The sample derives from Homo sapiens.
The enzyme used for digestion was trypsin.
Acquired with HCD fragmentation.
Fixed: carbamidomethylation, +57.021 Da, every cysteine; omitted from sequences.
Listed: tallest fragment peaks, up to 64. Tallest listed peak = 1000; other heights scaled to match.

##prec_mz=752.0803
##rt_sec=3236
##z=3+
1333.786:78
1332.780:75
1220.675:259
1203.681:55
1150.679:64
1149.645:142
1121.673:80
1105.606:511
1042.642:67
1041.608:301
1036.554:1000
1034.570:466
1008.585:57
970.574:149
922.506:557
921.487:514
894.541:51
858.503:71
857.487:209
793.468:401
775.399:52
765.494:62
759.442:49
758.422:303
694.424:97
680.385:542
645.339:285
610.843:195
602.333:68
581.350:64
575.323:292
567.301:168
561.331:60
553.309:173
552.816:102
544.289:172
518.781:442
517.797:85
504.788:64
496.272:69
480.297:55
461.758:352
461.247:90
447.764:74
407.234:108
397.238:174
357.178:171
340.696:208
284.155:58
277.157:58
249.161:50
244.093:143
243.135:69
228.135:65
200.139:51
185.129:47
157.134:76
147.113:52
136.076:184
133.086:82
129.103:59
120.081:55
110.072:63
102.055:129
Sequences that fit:
* RPNQALLENIALYLTHM(+15.99)LK 99%
Mods: oxidation on M17 | Precursor mass error: -5.0 ppm | Intensity explained: 87% | Backbone bonds with an ion: 13 of 18 | Protein's organism: Homo sapiens | Precursor neutral mass: 2253.219 Da
Explained peaks: 102.055 (imm(E)), 110.072 (imm(H)), 129.103 (y1-H2O), 136.076 (imm(Y)), 147.113 (y1), 157.134 (int. AL-CO), 185.129 (int. AL), 200.139 (int. NI-CO), 228.135 (int. NI), 243.135 (int. LE), 244.093 (int. EN), 249.161 (int. LY-CO), 277.157 (int. LY), 284.155 (b5²⁺), 340.696 (b6²⁺), 357.178 (int. LEN), 397.238 (b7²⁺), 407.234 (y3), 461.247 (y7²⁺), 461.758 (b8²⁺), 480.297 (y4-CH4SO), 518.781 (b9²⁺), 544.289 (y4), 553.309 (y9²⁺), 567.301 (b5), 575.323 (b10²⁺), 602.333 (b11-NH3²⁺), 610.843 (b11²⁺), 645.339 (y5), 680.385 (b6), 694.424 (y6-CH4SO), 758.422 (y6), 793.468 (b7), 857.487 (y7-CH4SO), 921.487 (y7), 922.506 (b8), 970.574 (y8-CH4SO), 1034.570 (y8), 1036.554 (b9), 1041.608 (y9-CH4SO), 1105.606 (y9), 1149.645 (b10), 1220.675 (b11)